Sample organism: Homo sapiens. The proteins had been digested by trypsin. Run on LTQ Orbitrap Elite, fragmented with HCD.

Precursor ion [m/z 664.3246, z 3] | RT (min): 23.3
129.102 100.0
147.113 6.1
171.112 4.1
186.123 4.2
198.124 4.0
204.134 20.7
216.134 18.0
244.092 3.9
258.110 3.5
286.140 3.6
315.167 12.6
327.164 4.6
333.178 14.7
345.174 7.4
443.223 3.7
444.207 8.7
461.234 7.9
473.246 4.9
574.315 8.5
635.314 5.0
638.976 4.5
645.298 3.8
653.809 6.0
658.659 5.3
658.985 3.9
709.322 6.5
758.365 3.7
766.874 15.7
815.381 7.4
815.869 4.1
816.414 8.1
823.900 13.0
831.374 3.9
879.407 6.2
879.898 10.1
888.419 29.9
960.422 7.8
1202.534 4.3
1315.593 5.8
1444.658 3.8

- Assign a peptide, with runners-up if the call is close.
  SKENPRNFSDNQLQEGK
Assignment confidence: confident

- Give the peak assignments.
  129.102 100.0 [y1-18]
147.113 6.1 [y1]
171.112 4.1 [?]
186.123 4.2 [y2-18]
198.124 4.0 [b2-18]
204.134 20.7 [y2]
216.134 18.0 [b2]
244.092 3.9 [internal-EN]
258.110 3.5 [internal-QE]
286.140 3.6 [?]
315.167 12.6 [y3-18]
327.164 4.6 [b3-18]
333.178 14.7 [y3]
345.174 7.4 [b3]
443.223 3.7 [y4-18]
444.207 8.7 [y4-17]
461.234 7.9 [y4]
473.246 4.9 [?]
574.315 8.5 [y5]
635.314 5.0 [y16^3]
638.976 4.5 [?]
645.298 3.8 [b11^2]
653.809 6.0 [?]
658.659 5.3 [prec-17^3]
658.985 3.9 [?]
709.322 6.5 [b12^2]
758.365 3.7 [y13-17^2]
766.874 15.7 [y13^2]
815.381 7.4 [y14-17^2]
815.869 4.1 [?]
816.414 8.1 [y7]
823.900 13.0 [y14^2]
831.374 3.9 [?]
879.407 6.2 [y15-18^2]
879.898 10.1 [y15-17^2]
888.419 29.9 [y15^2]
960.422 7.8 [?]
1202.534 4.3 [?]
1315.593 5.8 [?]
1444.658 3.8 [?]